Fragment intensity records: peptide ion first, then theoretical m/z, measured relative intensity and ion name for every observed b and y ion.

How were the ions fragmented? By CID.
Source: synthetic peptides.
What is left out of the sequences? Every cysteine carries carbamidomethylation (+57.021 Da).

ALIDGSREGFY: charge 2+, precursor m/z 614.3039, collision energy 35
182.081 8 y1
185.128 8 b2
298.213 10 b3
329.150 13 y2
357.201 5 b7++
386.171 5 y3
408.188 3 y7++
413.239 18 b4
450.233 3 b9++
465.701 8 y8++
470.261 5 b5
515.214 26 y4
522.243 100 y9++
523.767 49 b10++
557.293 13 b6
578.785 26 y10++
671.315 13 y5
713.394 26 b7
758.347 13 y6
815.368 41 y7
842.437 13 b8
899.458 21 b9
930.395 67 y8
1043.479 31 y9
1046.526 41 b10

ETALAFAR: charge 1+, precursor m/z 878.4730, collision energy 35
302.135 1 b3
393.224 1 y3
415.219 2 b4
464.262 6 y4
486.256 8 b5
577.346 8 y5
633.324 7 b6
648.383 8 y6
704.361 5 b7
749.430 100 y7

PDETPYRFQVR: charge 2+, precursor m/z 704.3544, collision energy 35
443.177 2 b4
483.269 3 y7++
533.793 32 y8++
549.314 3 y4
598.315 100 y9++
655.828 2 y10++
859.394 1 b7
1134.521 1 b9
1233.590 4 b10

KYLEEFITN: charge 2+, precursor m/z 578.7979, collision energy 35
234.108 42 y2
292.166 1 b2
332.171 8 b5++
347.193 12 y3
405.250 10 b3
405.705 4 b6++
462.247 17 b7++
494.261 34 y4
512.771 77 b8++
534.292 24 b4
623.304 10 y5
663.335 37 b5
752.346 12 y6
810.403 20 b6
865.430 4 y7
923.487 100 b7
1024.535 67 b8

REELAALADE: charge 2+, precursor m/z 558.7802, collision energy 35
263.087 34 y2
286.151 1 b2
300.161 6 b5++
334.124 37 y3
335.680 2 b6++
392.222 26 b7++
415.194 2 b3
427.740 28 b8++
447.209 27 y4
485.254 16 b9++
518.246 20 y5
528.278 10 b4
589.283 5 y6
599.315 25 b5
670.352 46 b6
702.367 2 y7
783.436 100 b7
854.473 71 b8
969.500 23 b9